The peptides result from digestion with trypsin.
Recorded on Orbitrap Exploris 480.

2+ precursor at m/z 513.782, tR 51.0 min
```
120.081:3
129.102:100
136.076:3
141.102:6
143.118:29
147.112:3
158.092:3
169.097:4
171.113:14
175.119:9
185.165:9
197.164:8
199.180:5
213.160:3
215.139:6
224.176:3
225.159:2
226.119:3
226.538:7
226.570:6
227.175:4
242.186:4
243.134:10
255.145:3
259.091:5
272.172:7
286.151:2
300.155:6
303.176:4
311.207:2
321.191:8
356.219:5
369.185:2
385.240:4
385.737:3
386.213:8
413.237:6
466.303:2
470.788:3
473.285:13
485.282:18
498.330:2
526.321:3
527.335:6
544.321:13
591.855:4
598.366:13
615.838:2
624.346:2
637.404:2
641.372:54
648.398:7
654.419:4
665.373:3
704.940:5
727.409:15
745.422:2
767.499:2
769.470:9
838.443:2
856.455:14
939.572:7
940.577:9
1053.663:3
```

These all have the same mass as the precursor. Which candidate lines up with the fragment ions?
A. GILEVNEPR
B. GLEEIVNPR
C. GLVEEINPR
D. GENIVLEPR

B, i.e. GLEEIVNPR. Matched ions (b and y): 5 for A, 9 for B, 5 for C and 2 for D.

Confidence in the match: 99%
Ion assignments: 143.118 is a2; 158.092 is y1-NH3; 171.113 is b2; 175.119 is y1; 255.145 is y2-NH3; 272.172 is y2; 300.155 is b3; 369.185 is y3-NH3; 386.213 is y3; 485.282 is y4; 598.366 is y5; 727.409 is y6; 838.443 is y7-H2O; 856.455 is y7
Looks chimeric with: KLLEIGIKPAGLGAR/3 at m/z 512.66, with 242.186 is b2; 303.176 is y3; 473.285 is y5; 544.321 is y6; 641.372 is y7; 654.419 is b6; 767.499 is b7; 769.470 is y8; 939.572 is y10